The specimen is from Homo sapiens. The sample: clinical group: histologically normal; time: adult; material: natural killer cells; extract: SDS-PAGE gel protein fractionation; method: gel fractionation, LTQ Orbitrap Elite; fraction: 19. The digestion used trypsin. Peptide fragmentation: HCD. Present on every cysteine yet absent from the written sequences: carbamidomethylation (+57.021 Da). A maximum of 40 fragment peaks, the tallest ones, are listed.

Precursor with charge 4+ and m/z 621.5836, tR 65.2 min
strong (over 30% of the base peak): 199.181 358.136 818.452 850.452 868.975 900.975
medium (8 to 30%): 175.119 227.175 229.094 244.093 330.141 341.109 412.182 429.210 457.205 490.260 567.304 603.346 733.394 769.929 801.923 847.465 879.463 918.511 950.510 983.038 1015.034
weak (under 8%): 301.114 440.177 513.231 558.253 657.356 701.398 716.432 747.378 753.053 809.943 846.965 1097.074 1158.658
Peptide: IIGGNEVTPHSRPYM[Oxidation]VLLSLDR
Confidence in the match: 99%
Mods: oxidation on M15; Molecular formula: C109H179N31O33S; Mass error: +2.0 ppm; Explained intensity: 82%; Bonds covered: 11 of 21; Source protein: Granzyme A (GZMA, P12544); Taxon: Homo sapiens; Order not fixed by the main ion series: G3-N5, S11-V16, S19-D21
Assignments:
175.12  y1
199.18  a2
227.18  b2
229.09  internal-GGN
244.09  internal-NE
301.11  internal-GNE
358.14  internal-GGNE
490.26  y4
567.30  y14^3+
603.35  y5
701.40  y12-64^2+
716.43  y6
733.39  y12^2+
753.05  y20^3+
769.93  y13-64^2+
801.92  y13^2+
818.45  y14-64^2+
850.45  y14^2+
868.98  y15-64^2+
900.98  y15^2+
918.51  y16-64^2+
950.51  y16^2+
983.04  y17-64^2+
1015.03  y17^2+
1158.66  y10-64